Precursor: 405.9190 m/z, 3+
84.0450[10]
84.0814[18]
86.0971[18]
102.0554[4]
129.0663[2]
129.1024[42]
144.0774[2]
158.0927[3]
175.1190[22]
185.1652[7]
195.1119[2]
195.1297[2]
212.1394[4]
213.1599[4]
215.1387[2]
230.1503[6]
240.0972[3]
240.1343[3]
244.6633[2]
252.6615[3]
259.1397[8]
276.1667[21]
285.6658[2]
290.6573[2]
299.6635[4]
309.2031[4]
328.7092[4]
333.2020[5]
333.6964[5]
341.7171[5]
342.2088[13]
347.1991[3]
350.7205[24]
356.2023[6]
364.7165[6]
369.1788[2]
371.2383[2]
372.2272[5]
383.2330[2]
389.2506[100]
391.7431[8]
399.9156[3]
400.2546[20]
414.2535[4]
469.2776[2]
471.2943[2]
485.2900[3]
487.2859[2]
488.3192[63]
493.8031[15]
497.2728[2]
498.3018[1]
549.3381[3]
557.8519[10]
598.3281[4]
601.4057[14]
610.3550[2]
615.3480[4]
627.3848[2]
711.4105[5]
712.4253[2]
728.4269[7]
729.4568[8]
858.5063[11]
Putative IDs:
#1 TKKEQLVLTR, secure, 99%
Elemental formula: C53H98N16O16
Monoisotopic mass: 1214.7347 Da
Bond coverage: 9 of 9
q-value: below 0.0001
Protein match: Small ribosomal subunit protein uS2 (rpsB, Q0RDQ4)
Observed mass: 1214.735 Da
Residues the ladder does not order: none
Identified fragments: E-H2O immonium (84.0450); K-NH3 immonium (84.0814); L/I immonium (86.0971); E immonium (102.0554); y(1)-NH3+ (158.0927); y(1)+ (175.1190); internal LV-CO (185.1652); y(3)++ (195.1297); b(2)-H2O+ (212.1394); internal LV (213.1599); internal LT (215.1387); b(2)+ (230.1503); y(4)++ (244.6633); y(2)-NH3+ (259.1397); y(2)+ (276.1667); b(5)-NH3++ (299.6635); b(6)-NH3++ (356.2023); b(6)++ (364.7165); y(3)-H2O+ (371.2383); y(3)-NH3+ (372.2272); y(3)+ (389.2506); prec-H2O+++ (399.9156); b(7)++ (414.2535); b(4)-H2O+ (469.2776); y(4)-NH3+ (471.2943); y(8)-NH3++ (485.2900); b(4)+ (487.2859); y(4)+ (488.3192); y(8)++ (493.8031); y(9)-NH3++ (549.3381); y(9)++ (557.8519); y(5)+ (601.4057); b(5)+ (615.3480); b(6)-NH3+ (711.4105); b(6)+ (728.4269); y(6)+ (729.4568); y(7)+ (858.5063)

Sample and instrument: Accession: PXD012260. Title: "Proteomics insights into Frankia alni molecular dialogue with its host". The sample material stems from Frankia alni ACN14a. Sample details: strain: ACN14a. Digest: trypsin. The mass spectrometer used for acquisition was Q Exactive.